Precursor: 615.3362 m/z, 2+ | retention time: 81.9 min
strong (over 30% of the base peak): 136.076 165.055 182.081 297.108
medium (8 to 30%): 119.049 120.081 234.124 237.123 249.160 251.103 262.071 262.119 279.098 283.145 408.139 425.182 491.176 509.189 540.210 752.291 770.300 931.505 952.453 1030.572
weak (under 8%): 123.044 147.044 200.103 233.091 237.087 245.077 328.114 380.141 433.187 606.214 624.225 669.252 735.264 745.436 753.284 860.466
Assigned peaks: y6 (745.436); y7 (860.466); y8 (931.505); y9 (1030.572); b2 (200.103)
Best candidate: AQVADVVVSRW
Reliability: probable, 90%
Alternatives: n/a
Share of listed intensity explained: 8%; Cleavages seen: 4 of 10; Protein: Fatty acid synthase (FASN, P49327); Position in protein: 1073-1083; Protein's organism: Homo sapiens; Neutral mass: 1228.658 Da
Likely interfering peptide: NFYDETYDY (2+), giving y1 (182.081); b2 (262.119); y2 (297.108); b3 (425.182); b4 (540.210); b5 (669.252); b6 (770.300)

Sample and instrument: Species of origin: Homo sapiens. The spectra come from peptides that were not subjected to protease digestion. Instrument of acquisition: Orbitrap Ascend.